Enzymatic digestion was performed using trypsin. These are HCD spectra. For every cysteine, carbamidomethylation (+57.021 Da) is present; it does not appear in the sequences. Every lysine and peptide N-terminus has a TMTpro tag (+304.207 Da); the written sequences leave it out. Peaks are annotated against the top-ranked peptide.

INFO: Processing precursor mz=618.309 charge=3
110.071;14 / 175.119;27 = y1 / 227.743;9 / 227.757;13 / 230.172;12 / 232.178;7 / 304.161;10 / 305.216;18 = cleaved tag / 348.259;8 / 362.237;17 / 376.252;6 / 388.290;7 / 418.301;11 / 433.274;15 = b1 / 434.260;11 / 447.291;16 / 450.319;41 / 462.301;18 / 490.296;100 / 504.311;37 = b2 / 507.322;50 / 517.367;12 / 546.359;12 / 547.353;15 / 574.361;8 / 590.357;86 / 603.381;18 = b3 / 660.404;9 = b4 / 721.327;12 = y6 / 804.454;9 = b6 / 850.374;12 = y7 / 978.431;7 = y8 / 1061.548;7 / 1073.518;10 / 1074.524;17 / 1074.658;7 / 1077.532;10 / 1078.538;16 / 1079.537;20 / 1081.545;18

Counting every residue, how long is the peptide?
Residue count: 15.

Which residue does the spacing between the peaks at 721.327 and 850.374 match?
A gap of 129.047 fits glutamate (E), residue mass 129.043.

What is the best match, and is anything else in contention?
QAVGSGAQETCGLDR
Match probability: 99%

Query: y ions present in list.
y1, y6, y7 and y8.

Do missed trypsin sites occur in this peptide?
There are none.